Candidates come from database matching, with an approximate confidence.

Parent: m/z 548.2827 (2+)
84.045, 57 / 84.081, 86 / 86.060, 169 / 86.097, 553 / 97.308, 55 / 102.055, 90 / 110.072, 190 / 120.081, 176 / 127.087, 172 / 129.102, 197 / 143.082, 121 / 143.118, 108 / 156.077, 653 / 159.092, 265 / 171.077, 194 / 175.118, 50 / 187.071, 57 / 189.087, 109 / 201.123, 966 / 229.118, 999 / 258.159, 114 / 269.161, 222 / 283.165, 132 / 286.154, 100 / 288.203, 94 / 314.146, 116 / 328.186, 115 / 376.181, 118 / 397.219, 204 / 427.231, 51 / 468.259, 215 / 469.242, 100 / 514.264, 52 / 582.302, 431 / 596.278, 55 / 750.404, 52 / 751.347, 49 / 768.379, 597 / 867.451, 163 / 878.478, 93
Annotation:
| m/z | ion |
|---|---|
| 86.10 | imm. L/I |
| 110.07 | imm. H |
| 156.08 | y1 |
| 159.09 | imm. W |
| 201.12 | a2 |
| 229.12 | b2 |
| 258.16 | int. VW-CO |
| 269.16 | y2 |
| 286.15 | int. VW |
| 314.15 | int. NAGA |
| 328.19 | b3 |
| 376.18 | y7-NH3^2 |
| 397.22 | y4 |
| 468.26 | y5 |
| 514.26 | b4 |
| 582.30 | y6 |
| 751.35 | y7-NH3 |
| 768.38 | y7 |
| 867.45 | y8 |
Best hit: N(+0.98)LVWNAGALH
Confidence: secure, 99%
Also possible: none close
Modified residues: deamidation on N1
Elemental formula: C50H74N14O14
Share of listed intensity explained: 73%
From protein: Collagen alpha-1(VI) chain (COL6A1, P12109)
Protein positions: 83-92
Neutral mass: 1094.551 Da

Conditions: Origin (species): Homo sapiens. Experimental condition: material: lung tissue; clinical group: adjacent non-malignant lung tissue; method: nanoLC-MS/MS, Q Exactive Plus, data-dependent, label-free. Fragmented using HCD.